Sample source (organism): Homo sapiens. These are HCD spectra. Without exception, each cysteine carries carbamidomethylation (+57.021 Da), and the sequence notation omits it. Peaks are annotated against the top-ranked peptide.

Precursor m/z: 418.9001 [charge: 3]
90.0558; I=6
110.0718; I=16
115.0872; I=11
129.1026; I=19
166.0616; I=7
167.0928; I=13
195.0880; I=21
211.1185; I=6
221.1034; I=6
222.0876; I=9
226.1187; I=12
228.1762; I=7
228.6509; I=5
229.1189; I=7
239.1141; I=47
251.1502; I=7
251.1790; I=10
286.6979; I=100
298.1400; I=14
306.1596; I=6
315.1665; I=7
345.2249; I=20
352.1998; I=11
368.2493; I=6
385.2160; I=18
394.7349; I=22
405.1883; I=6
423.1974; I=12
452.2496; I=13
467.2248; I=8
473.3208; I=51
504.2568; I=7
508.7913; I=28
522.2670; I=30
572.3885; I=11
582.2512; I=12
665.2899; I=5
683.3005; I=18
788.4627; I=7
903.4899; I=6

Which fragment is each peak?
{"y1 +A": 90.0558, "y3 +RV": 345.2249, "y4 +K": 473.3208, "y5 +V": 572.3885, "y5 2+": 286.6979, "y7 +TD": 788.4627, "y7 2+": 394.7349, "y8 +D": 903.4899, "y8 2+": 452.2496, "y9 2+ +L": 508.7913, "y10 3+ +H": 385.2160, "b2 +TH": 239.1141, "b3 +L": 352.1998, "b4 +D": 467.2248, "b6 +TD": 683.3005, "y4-NH3 2+": 228.6509, "b2-H2O": 221.1034, "b6-H2O": 665.2899, "a2": 211.1185, "int. LD": 229.1189, "int. HL": 251.1502, "imm(H)": 110.0718}

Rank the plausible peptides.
{"THLDTDVKRVA": "almost certain, 99%"}